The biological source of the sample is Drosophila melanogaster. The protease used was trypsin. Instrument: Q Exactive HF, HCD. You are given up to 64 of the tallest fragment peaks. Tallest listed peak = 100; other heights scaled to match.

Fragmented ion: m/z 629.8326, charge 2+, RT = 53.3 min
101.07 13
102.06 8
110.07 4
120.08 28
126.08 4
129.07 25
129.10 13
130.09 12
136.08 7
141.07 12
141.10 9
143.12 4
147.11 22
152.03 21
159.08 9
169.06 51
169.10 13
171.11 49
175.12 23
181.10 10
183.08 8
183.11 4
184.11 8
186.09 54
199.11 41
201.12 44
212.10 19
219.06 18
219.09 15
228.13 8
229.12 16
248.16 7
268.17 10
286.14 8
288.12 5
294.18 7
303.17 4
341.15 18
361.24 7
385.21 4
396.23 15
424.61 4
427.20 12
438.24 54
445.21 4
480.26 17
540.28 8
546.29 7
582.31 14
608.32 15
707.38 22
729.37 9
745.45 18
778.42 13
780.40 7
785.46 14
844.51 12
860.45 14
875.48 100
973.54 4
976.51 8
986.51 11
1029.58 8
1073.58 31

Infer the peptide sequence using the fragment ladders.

The precursor, m/z 629.8326 with charge state 2+, has neutral mass 1257.651 Da.

y ions, from the C-terminus, starting at water plus a proton (19.018):
y1 147.11: +128.09 = K
y2 294.18: +147.07 = F
y3 480.26: +186.08 = W
y4 608.32: +128.06 = Q
y5 707.38: +99.06 = V
y6 778.42: +71.04 = A
y7 875.48: +97.06 = P
y9 1073.58: +198.10 = possibly P + T (order not shown)
Interval from the last y ion to the full peptide (MH+): 185.08 = possibly A + N, or G + Q (order not shown)

Sequence with mass gaps: {185.08}{198.10}PAVQWFK.

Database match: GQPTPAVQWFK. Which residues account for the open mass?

185.08: GQ, 185.080 by calculation
198.10: PT, 198.100 by calculation
Calculated mass 1257.651 Da; observed 1257.651 Da.

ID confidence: 99%
Peaks accounted for:
y7	875.48
b2	186.09
y7++	438.24
b2-NH3	169.06
int. AV	171.11
int. PT	199.11
y9	1073.58
imm. F	120.08
y5	707.38
y1	147.11
y3	480.26
y4	608.32
int. PAVQ	396.23
int. PAVQW	582.31
imm. Q	101.07
int. PA	169.10
y1-H2O	129.10
y6	778.42
y1-NH3	130.09
int. PAV	268.17
int. PT-H2O	181.10
int. PA-CO	141.10
int. PAVQWF	729.37
y8	976.51
int. VQ	228.13
y2	294.18
int. AV-CO	143.12